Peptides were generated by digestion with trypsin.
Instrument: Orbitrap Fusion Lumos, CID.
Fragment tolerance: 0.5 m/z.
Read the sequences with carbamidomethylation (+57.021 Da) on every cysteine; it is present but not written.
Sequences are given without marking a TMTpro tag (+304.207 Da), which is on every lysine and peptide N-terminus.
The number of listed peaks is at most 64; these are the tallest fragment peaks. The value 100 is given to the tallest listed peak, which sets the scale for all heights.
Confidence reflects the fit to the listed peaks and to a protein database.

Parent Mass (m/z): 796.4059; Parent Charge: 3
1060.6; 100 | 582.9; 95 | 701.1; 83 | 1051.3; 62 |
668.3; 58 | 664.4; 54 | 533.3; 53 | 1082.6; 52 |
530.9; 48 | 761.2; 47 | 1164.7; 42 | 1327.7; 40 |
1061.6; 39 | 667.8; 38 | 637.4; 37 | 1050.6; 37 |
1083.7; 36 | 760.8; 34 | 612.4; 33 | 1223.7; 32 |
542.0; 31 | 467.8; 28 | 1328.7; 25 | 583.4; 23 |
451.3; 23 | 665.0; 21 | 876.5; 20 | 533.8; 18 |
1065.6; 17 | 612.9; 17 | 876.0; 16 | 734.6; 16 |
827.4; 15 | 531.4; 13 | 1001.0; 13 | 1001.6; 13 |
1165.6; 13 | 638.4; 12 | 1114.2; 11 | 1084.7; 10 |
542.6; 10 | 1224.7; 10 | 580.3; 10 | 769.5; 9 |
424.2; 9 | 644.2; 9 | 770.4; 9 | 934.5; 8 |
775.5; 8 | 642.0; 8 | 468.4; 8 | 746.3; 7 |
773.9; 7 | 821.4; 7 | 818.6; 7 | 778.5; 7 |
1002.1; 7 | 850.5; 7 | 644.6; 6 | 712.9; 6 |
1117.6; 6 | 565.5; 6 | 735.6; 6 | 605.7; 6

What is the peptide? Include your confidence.
1) DSQGELMVYPYYGEK (confident, 99%)

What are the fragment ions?
ion	m/z
y1	451.3
y2	580.3
y3	637.4
y6	1060.6
y6++	530.9
y7	1223.7
y7++	612.4
b5	821.4
b6	934.5
b6++	467.8
b7	1065.6
b7++	533.3
b8	1164.7
b8++	582.9
b9	1327.7
b9++	664.4
b10++	712.9
b12++	876.0
y3 iso1	638.4
y6 iso1	1061.6
b8 iso1	1165.6
y7 iso1	1224.7
b9 iso1	1328.7